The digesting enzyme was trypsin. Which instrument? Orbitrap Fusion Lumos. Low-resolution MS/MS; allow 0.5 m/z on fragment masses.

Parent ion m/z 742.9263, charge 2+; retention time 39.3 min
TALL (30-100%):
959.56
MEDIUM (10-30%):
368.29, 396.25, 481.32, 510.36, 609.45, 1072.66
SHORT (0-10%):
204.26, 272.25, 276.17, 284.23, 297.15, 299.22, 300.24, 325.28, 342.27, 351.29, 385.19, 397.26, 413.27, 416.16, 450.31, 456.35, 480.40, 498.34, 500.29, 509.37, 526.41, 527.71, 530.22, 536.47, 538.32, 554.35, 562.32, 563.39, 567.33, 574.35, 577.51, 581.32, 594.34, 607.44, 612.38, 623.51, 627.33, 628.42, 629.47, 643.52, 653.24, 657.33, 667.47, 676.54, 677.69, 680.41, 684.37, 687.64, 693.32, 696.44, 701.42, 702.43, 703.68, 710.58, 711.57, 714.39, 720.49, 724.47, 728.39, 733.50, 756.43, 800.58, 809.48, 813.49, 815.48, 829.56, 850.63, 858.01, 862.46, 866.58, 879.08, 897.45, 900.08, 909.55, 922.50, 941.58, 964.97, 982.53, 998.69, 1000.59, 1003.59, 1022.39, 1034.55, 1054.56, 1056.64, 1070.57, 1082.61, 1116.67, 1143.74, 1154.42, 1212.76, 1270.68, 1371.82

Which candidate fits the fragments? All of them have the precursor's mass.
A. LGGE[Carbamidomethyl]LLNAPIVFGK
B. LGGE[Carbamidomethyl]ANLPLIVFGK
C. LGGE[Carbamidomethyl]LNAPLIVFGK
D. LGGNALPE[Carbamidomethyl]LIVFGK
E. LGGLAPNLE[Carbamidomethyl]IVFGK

D; LGGNALPE[Carbamidomethyl]LIVFGK. Matched ions (b and y): 9 for A, 11 for B, 11 for C, 19 for D and 10 for E.

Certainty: 0.90
Explained peaks:
y2 204.26
b4-NH3 325.28
b4 342.27
y3 351.29
a5 385.19
b5-NH3 396.25
b5 413.27
y4 450.31
y8++ 480.40
a6 498.34
b6-NH3 509.37
b6 526.41
b7 623.51
y6 676.54
y6 isotope 677.69
b8 809.48
y7 862.46
b9 922.50
y8-H2O 941.58
y8 959.56
y9 1072.66
b11-H2O 1116.67
y10 1143.74
y13 1371.82